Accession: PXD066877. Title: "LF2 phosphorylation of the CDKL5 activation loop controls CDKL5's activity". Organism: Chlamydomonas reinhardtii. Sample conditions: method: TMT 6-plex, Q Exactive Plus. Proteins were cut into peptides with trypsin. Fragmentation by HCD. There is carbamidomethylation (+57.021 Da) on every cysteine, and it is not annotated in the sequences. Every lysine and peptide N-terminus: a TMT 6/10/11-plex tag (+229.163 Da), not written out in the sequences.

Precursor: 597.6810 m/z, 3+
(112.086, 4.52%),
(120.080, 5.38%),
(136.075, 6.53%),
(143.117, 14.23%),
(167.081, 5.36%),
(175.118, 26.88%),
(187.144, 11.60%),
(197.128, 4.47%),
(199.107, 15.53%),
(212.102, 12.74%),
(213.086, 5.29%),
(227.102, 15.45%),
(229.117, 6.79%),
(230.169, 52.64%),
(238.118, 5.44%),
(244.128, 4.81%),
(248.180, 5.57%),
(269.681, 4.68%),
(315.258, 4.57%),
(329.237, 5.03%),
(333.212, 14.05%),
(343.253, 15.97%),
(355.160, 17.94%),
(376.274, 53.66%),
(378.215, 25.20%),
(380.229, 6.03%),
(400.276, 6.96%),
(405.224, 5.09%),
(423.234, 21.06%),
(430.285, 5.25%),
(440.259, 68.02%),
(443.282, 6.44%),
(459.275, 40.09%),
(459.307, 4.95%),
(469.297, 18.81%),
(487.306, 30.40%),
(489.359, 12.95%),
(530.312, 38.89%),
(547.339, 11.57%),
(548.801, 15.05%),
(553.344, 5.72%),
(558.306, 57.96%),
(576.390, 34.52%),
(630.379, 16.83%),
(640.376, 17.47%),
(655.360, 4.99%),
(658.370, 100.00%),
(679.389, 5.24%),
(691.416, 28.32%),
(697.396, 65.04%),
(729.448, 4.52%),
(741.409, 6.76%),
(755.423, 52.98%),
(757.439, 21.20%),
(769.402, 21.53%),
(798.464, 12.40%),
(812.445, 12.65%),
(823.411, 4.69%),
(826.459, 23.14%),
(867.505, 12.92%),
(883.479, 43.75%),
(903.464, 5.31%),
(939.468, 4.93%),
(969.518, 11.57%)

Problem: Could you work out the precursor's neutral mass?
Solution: (m/z − 1.00728) × 3 = 1790.021 Da.

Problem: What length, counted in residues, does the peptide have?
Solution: The peptide is 13 residues long.

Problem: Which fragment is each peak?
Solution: 376.274 -> y1+ | 489.359 -> y2+ | 576.390 -> y3+ | 691.416 -> y4+ | 459.275 -> b3+ | 530.312 -> b4+ | 658.370 -> b5+ | 757.439 -> b6+ | 969.518 -> b8-H2O+ | 630.379 -> a5+ | 729.448 -> a6+ | 230.169 -> cleaved tag

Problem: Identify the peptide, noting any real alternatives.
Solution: TGAAQVETLDSLK [almost certain, 99%]

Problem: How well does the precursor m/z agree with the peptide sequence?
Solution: With a calculated m/z of 597.6803, the error comes to +1.1 ppm.

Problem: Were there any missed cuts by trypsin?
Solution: No.